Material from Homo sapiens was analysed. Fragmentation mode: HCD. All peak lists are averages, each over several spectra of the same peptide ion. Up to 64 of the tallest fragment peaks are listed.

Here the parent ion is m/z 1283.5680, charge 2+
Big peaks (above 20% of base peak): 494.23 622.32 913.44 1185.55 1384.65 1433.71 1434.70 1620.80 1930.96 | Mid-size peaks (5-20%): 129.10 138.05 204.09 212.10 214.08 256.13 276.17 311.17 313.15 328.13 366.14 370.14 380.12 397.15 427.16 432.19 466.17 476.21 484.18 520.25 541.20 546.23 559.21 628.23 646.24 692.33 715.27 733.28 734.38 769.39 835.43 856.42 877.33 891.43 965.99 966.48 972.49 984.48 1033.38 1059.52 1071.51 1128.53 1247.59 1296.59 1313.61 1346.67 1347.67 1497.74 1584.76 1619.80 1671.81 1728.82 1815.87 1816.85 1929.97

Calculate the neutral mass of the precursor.
Using (m/z − 1.00728) × 2, the mass is 2565.121 Da.

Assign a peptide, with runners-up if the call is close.
  SSGGGSSGSSSGSSIAQGGSAGSFKPGTGY, high

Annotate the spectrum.
ion	m/z
b3-H2O	214.08
int(PGT)	256.13
int(FK)	276.17
int(PGTG)	313.15
b5-H2O	328.13
y5-H2O	476.21
y5	494.23
b8-H2O	559.21
y6	622.32
b9-H2O	646.24
b10-H2O	733.28
y7	769.39
y8	856.42
b12-H2O	877.33
y9	913.44
y10	984.48
y11	1071.51
y12	1128.53
y13	1185.55
y14-NH3	1296.59
y14	1313.61
y15	1384.65
y16	1497.74
y17	1584.76
y18	1671.81
y19	1728.82

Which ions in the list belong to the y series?
y5, y6, y7, y8, y9, y10, y11, y12, y13, y14, y15, y16, y17, y18 and y19.

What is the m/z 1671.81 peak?
m/z: 1671.81 | Ion: y18 | Description: the last 18 residues (SSIAQGGSAGSFKPGTGY), charge 1+

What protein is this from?
Corneodesmosin (CDSN, Q15517), residues 83 to 112.